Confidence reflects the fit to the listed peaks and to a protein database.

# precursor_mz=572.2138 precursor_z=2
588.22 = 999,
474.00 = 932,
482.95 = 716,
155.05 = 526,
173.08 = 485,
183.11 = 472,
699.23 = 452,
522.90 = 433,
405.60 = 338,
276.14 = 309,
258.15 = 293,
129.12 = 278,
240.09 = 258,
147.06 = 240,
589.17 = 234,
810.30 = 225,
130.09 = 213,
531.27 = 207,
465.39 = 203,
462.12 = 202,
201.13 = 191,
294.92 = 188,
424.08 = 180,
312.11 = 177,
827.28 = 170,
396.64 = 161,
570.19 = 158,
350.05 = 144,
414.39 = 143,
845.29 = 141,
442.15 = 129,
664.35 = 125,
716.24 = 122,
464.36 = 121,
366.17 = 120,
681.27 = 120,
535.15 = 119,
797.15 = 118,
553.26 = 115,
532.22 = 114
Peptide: EAEQGS(+79.97)GEEK
Reliability: 0.99
Lower-ranked matches: none
Mods: phosphorylation on S6
Elemental formula: C41H67N12O24P
Mass error: +0.1 ppm
Share of listed intensity explained: 44%
Stretches of unproven order: E1-A2, E3-S6, G7-E8
What each peak is:
| m/z | ion |
|---|---|
| 588.22 | y6-H3PO4 |
| 173.08 | a2 |
| 183.11 | b2-H2O |
| 522.90 | parent-H3PO4^2 |
| 276.14 | y2 |
| 258.15 | y2-H2O |
| 129.12 | y1-H2O |
| 147.06 | y1 |
| 589.17 | y6-H3PO4+i |
| 531.27 | y5-H3PO4 |
| 462.12 | y4 |
| 201.13 | b2 |
| 312.11 | b3-H2O |
| 845.29 | y8-H3PO4 |
| 716.24 | y7-H3PO4 |

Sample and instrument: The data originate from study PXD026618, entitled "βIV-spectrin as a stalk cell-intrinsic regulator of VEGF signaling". This one is from Mus musculus. Sample details: material: endothelial cells; extract: phosphopeptide enrichment, TiO2. Mass spectrometer used: Orbitrap Fusion Lumos. Fragment m/z values are accurate only to about 0.5.